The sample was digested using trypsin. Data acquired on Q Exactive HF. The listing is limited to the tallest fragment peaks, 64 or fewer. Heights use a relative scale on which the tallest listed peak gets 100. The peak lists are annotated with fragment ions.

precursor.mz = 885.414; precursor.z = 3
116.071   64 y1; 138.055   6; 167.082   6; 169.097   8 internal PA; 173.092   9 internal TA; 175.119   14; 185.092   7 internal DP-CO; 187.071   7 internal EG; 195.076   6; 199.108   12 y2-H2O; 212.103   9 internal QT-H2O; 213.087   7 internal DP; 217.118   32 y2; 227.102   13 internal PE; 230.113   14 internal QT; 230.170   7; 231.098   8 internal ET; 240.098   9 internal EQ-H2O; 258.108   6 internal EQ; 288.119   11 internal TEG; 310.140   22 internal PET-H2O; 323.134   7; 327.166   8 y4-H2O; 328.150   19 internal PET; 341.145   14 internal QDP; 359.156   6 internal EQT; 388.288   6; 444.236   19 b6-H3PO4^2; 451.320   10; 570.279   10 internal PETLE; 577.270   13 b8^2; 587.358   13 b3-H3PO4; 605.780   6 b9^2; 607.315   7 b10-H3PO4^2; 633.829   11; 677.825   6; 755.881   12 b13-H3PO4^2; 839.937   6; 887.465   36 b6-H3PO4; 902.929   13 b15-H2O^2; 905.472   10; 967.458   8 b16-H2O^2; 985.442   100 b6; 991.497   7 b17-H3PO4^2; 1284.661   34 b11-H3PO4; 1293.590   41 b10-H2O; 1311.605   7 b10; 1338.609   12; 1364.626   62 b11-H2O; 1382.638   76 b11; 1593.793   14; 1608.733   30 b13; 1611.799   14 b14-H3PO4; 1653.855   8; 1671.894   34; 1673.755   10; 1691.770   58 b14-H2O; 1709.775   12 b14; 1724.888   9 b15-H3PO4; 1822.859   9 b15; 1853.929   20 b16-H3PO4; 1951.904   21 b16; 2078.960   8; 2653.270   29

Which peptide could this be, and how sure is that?
(+304.21)-RGS(+79.97)GQDPAGTAPETLEQTEGATP
Confidence in the match: 99%

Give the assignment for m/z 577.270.
At m/z 577.270: b8^2, corresponding to the first 8 residues (RGSGQDPA), charge 2+.

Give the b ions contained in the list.
b6, b8, b9, b10, b11, b13, b14, b15 and b16.